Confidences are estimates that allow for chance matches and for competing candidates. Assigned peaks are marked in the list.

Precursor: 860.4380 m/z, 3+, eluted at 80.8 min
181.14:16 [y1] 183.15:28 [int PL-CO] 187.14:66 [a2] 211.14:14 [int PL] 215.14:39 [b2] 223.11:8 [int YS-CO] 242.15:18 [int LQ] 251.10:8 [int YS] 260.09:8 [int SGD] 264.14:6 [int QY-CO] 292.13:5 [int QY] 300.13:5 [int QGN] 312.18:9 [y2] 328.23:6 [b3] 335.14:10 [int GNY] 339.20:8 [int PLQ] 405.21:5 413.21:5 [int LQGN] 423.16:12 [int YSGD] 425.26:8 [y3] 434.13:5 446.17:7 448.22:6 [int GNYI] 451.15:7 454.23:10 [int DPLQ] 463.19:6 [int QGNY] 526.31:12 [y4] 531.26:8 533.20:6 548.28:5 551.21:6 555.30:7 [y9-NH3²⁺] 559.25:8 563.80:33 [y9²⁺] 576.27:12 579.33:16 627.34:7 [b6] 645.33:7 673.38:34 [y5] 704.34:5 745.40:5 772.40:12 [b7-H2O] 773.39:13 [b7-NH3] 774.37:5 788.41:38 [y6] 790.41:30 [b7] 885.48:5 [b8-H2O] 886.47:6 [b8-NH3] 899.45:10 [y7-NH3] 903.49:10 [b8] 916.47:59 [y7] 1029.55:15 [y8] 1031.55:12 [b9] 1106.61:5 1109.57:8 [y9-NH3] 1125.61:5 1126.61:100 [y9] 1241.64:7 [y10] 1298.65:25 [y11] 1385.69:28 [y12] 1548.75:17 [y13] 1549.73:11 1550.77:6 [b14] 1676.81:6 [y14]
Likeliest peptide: TILQGNYIQYSGDPLQDFTLMR(+6)
Match confidence: near certain
Chemical formula: C109[13C]6H177N29O36S
Protein: CCAAT/enhancer-binding protein zeta (CEBPZ, Q03701)
Position in protein: 733-754
Taxon: Homo sapiens
Neutral mass: 2578.292 Da

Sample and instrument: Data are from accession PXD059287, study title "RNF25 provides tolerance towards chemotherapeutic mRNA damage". Taxonomy: Homo sapiens. Experimental condition: strain: HAP1; material: cells; dose: 5 µM; time: 4 hours; extract: diGly (ubiquitin remnant) peptide enrichment. Proteolysis: trypsin. Note that the data were acquired on Q Exactive Plus with HCD fragmentation.